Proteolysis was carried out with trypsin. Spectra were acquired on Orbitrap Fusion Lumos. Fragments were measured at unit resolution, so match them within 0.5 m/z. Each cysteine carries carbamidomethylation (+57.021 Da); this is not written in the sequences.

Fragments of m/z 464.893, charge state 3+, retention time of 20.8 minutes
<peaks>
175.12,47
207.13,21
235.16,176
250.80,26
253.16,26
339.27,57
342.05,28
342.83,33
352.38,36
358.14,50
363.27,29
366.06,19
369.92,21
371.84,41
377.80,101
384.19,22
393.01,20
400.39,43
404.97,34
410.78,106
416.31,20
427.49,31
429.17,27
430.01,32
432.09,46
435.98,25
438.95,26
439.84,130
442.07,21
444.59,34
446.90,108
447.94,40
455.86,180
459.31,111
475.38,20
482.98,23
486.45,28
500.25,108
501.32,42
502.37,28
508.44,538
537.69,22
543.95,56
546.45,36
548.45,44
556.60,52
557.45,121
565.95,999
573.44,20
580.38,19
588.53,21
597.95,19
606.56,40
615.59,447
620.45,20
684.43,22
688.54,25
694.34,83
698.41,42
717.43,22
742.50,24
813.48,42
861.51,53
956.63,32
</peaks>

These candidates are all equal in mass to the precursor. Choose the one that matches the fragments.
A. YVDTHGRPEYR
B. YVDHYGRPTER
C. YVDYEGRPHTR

B, YVDHYGRPTER.

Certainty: 0.99
Peak labels: y1 175.12, a2 235.16, y9^3 377.80, y10^3 410.78, y7^2 439.84, precursor-H2O^3 459.31, y8^2 508.44, y9^2 565.95, y10^2 615.59